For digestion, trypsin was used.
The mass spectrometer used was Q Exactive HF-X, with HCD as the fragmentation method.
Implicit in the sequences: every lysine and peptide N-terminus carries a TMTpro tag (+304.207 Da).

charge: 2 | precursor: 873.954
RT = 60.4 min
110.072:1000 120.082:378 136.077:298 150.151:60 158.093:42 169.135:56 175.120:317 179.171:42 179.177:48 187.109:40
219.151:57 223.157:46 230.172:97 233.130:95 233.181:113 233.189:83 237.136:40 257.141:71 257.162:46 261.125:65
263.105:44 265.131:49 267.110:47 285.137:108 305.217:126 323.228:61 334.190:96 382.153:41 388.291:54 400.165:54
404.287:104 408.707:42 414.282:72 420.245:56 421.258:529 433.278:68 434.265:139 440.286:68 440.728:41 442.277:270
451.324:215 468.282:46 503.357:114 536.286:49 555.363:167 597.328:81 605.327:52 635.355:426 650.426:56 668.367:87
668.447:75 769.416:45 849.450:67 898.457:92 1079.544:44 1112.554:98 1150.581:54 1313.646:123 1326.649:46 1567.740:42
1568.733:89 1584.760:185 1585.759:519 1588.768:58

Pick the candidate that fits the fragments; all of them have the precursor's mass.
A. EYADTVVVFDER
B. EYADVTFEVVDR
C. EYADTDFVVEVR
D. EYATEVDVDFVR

D

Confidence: near certain, 99%
Assignments:
  120.082 F immonium
  136.077 Y immonium
  158.093 y1-NH3
  175.120 y1
  257.162 y2-NH3
  305.217 cleaved tag
  421.258 y3
  434.265 b1
  536.286 y4
  597.328 b2
  635.355 y5
  668.367 b3
  769.416 b4
  849.450 y7
  898.457 b5
  1079.544 y9
  1112.554 b7
  1150.581 y10
  1313.646 y11
  1326.649 b9